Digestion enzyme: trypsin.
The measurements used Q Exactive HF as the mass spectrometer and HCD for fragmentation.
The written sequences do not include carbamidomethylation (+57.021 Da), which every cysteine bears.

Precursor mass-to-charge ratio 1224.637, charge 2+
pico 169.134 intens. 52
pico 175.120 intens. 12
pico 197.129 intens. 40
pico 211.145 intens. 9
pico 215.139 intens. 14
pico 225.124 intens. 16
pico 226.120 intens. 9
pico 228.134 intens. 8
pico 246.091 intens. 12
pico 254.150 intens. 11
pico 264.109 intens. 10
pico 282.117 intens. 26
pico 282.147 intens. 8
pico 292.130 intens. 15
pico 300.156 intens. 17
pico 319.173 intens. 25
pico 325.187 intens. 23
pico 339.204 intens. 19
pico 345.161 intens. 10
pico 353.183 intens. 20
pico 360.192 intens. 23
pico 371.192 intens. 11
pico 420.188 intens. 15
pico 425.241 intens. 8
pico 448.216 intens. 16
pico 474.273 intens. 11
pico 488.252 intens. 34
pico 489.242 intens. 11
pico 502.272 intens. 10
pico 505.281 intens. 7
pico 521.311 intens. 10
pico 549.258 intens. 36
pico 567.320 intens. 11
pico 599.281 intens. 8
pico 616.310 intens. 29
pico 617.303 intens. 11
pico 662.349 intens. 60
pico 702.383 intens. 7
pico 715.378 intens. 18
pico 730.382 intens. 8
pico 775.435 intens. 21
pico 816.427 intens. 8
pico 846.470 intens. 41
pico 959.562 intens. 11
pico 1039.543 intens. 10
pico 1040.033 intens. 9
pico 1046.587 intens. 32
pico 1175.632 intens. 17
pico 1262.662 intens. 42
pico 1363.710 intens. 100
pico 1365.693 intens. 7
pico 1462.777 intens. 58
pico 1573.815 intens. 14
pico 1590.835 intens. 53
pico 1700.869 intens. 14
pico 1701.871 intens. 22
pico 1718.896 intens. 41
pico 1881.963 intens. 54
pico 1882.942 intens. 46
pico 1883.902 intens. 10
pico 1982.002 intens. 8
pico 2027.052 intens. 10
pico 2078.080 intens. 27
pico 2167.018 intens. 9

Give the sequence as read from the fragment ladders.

The precursor sits at m/z 1224.637 with charge 2+, so the neutral mass is 2447.259 Da.

Take water plus a proton (19.018) as the start and read the y series from the C-terminus:
y1 175.120: +156.102 = R
y3 319.173: +144.053 = perhaps G + S (order unknown)
y4 448.216: +129.043 = E
y6 662.349: +214.133 = perhaps L/I + T (order unknown)
y7 775.435: +113.086 = L/I
y8 846.470: +71.035 = A
y9 959.562: +113.092 = L/I
y10 1046.587: +87.025 = S
y11 1175.632: +129.045 = E
y12 1262.662: +87.030 = S
y13 1363.710: +101.048 = T
y14 1462.777: +99.067 = V
y15 1590.835: +128.058 = Q
y16 1718.896: +128.061 = Q
y17 1881.963: +163.067 = Y
y19 2078.080: +196.117 = perhaps P + V (order unknown)
Whole peptide (MH+) minus the last y ion: 370.19 = a gap (residues unknown)

b ladder (N-terminus first), start = proton (1.007):
b? 300.156: +299.149 = perhaps L/I + W (order unknown)
b? 371.192: +71.036 = A
b? 567.320: +196.128 = perhaps P + V (order unknown)
b? 730.382: +163.062 = Y

Result: <gap 299.149>A<gap 196.128>YQQVTSESLAL<gap 214.133>E<gap 144.053>R, incomplete where a mass is shown. L is written for L/I.

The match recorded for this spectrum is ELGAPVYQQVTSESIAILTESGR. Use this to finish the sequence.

The gap of 299.149 is ELG, calculated 299.148.
The gap of 196.128 is PV, calculated 196.121.
The gap of 214.133 is LT, calculated 214.132.
The gap of 144.053 is SG, calculated 144.053.
Whole peptide: calculated 2447.254 Da, measured 2447.259.

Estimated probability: 0.99
Interpreted peaks: 175.120 [y(1)] | 319.173 [y(3)] | 448.216 [y(4)] | 662.349 [y(6)] | 775.435 [y(7)] | 846.470 [y(8)] | 959.562 [y(9)] | 1046.587 [y(10)] | 1175.632 [y(11)] | 1262.662 [y(12)] | 1363.710 [y(13)] | 1462.777 [y(14)] | 1590.835 [y(15)] | 1718.896 [y(16)] | 1881.963 [y(17)] | 2078.080 [y(19)] | 1039.543 [y(19)²⁺] | 300.156 [b(3)] | 371.192 [b(4)] | 567.320 [b(6)] | 730.382 [b(7)] | 1573.815 [y(15)-NH3] | 1701.871 [y(16)-NH3] | 225.124 [b(2)-H2O] | 282.147 [b(3)-H2O] | 353.183 [b(4)-H2O] | 215.139 [a(2)] | 702.383 [a(7)] | 169.134 [PV-CO internal] | 197.129 [PV internal] | 226.120 [GAP internal] | 228.134 [QV internal] | 292.130 [YQ internal] | 325.187 [GAPV internal] | 339.204 [LGAP internal] | 360.192 [PVY internal] | 420.188 [YQQ internal] | 488.252 [PVYQ internal] | 616.310 [PVYQQ internal] | 715.378 [PVYQQV internal]